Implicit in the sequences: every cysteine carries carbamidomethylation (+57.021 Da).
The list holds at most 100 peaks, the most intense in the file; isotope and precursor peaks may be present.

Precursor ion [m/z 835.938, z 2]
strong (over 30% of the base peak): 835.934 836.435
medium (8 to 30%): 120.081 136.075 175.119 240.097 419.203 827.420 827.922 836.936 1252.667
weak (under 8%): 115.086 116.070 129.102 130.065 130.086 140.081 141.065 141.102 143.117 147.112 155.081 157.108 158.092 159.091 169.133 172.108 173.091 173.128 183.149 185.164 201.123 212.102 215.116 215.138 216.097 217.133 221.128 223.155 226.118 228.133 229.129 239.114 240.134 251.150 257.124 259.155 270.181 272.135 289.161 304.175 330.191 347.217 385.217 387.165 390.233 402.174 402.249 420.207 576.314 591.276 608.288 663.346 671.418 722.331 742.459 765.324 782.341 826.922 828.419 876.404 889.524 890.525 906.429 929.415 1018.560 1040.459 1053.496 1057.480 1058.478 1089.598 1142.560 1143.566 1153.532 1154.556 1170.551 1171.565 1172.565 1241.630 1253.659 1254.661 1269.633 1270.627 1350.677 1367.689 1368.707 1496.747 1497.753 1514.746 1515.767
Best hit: RFDYAEFAGIVIGGR (prob. 0.99)
Formula: C77H115N21O21; Calculated monoisotopic mass: 1669.8576 Da; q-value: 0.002; Precursor neutral mass: 1669.861 Da; Order not shown by the fragments: none
Annotated peaks: imm F 120.081, imm Y 136.075, y1-18 157.108, y1-17 158.092, y1 175.119, y2-17 215.116, int. IGG 228.133, int. GIV 270.181, y3-17 272.135, y3 289.161, b2 304.175, y4-17 385.217, b3-17 402.174, y4 402.249, b3 419.203, b3 13C 420.207, y7 671.418, y8 742.459, b6-17 765.324, b6 782.341, prec-18(2+) 826.922, prec-17(2+) 827.420, prec-17(2+) 13C 827.922, prec-17(2+) 13C2 828.419, prec(2+) 835.934, prec(2+) 13C 836.435, prec(2+) 13C2 836.936, y9 889.524, y9 13C 890.525, b7 929.415, y10 1018.560, b9-17 1040.459, b9 1057.480, b9 13C 1058.478, y11 1089.598, a10 1142.560, a10 13C 1143.566, b10-17 1153.532, b10 1170.551, a11 1241.630, y12 1252.667, b11 1269.633, b11 13C 1270.627, y13-17 1350.677, y13 1367.689, b14 1496.747, b14 13C 1497.753, y14 1514.746

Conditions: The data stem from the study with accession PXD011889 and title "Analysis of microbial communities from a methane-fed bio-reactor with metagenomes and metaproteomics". Sample conditions: organism: bioreactor microbial community (Methylocystis, Pseudoxanthomonas, Meiothermus); treatment: methane with selenate as electron acceptor. Protease: trypsin. The instrument was Q Exactive Plus, and the fragmentation method was HCD.